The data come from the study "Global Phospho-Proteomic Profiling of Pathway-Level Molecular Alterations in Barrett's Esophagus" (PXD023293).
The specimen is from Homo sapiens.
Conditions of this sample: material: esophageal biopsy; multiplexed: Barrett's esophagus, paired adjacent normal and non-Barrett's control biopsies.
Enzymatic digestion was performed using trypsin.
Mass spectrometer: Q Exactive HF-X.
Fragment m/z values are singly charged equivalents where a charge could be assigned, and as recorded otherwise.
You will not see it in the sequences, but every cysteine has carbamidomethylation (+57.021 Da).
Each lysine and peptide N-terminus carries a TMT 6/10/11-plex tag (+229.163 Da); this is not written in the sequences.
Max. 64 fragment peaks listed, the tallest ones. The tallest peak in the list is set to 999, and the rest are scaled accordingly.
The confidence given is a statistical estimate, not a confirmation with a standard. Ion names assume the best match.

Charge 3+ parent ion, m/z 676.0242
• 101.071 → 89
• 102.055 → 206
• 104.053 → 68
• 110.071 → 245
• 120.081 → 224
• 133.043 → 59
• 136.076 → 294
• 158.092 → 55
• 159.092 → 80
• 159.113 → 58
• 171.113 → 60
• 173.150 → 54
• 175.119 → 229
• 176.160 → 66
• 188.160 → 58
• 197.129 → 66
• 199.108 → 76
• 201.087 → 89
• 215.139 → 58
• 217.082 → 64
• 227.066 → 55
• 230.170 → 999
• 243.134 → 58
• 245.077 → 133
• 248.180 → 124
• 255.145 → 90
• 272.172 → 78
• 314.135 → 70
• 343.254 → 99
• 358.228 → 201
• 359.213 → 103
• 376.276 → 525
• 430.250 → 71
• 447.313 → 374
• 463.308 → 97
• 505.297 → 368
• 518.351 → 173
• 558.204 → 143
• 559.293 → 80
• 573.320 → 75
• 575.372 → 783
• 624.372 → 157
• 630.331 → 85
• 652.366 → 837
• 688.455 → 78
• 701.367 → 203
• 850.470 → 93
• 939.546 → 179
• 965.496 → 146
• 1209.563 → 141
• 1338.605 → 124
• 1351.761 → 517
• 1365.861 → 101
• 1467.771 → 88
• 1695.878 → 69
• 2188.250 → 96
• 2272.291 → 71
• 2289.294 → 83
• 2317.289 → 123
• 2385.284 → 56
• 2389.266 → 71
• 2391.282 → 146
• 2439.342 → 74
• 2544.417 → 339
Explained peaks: 101.071 -> imm. Q, 102.055 -> imm. E, 120.081 -> imm. F, 230.170 -> intact tag, 314.135 -> internal PTD, 358.228 -> b1, 376.276 -> y1, 447.313 -> y2, 505.297 -> b2, 518.351 -> y3, 558.204 -> internal PTDED, 575.372 -> y4, 624.372 -> a3, 652.366 -> b3, 688.455 -> y5, 850.470 -> b5, 965.496 -> b6, 1209.563 -> b8, 1338.605 -> b9
Putative peptide: QFFPTDEDEIGAAK (99%)
Chemical formula: C86[13C]8H142N18[15N]2O29
Calculated mass: 2025.0461 Da
Precursor error: +2.3 ppm
Bonds covered: 11 of 13
Taxon: Homo sapiens
Observed mass: 2025.051 Da
Order not shown by the fragments: P4-T5, E7-D8